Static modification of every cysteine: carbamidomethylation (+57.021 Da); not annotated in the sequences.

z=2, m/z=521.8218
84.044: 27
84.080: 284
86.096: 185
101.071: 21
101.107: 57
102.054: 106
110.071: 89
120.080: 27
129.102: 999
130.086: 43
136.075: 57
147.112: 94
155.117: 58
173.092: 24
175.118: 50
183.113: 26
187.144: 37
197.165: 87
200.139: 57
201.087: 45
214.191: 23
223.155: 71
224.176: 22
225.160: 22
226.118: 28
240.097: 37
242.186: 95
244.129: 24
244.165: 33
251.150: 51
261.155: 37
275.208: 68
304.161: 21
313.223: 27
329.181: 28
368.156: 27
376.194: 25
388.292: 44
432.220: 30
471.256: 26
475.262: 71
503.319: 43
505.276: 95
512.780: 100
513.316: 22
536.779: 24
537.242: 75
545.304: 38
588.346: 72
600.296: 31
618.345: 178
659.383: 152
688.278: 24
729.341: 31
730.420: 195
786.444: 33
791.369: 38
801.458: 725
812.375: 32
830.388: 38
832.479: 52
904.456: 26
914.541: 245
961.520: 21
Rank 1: KIAAAIVNSR
Confidence: 0.99
PTMs: none
Formula: C45H83N15O13
Precursor error: -0.4 ppm
Explained intensity: 41%
Bond coverage: 8 of 9
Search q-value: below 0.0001
Species: Prevotella intermedia
Residues whose order the peaks leave open: N8-S9
Labelled peaks: 175.118 -> y1, 376.194 -> y3, 475.262 -> y4, 588.346 -> y5, 659.383 -> y6, 730.420 -> y7, 801.458 -> y8, 914.541 -> y9, 242.186 -> b2, 313.223 -> b3, 224.176 -> b2-18, 225.160 -> b2-17, 101.107 -> a1, 214.191 -> a2, 84.080 -> imm. K-17, 86.096 -> imm. L/I
Apparently also in the isolation window: AKEAAEETIDDIKK (3+, m/z 520.94): 147.112 -> y1, 200.139 -> b2, 275.208 -> y2, 329.181 -> b3, 388.292 -> y3, 471.256 -> b5, 503.319 -> y4, 600.296 -> b6, 618.345 -> y5, 729.341 -> b7, 830.388 -> b8, 832.479 -> y7, 961.520 -> y8

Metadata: The sample material stems from Prevotella intermedia ATCC 25611 = DSM 20706. The sample: strain: ATCC 25611. Protease: trypsin. Spectra from Orbitrap Fusion Lumos.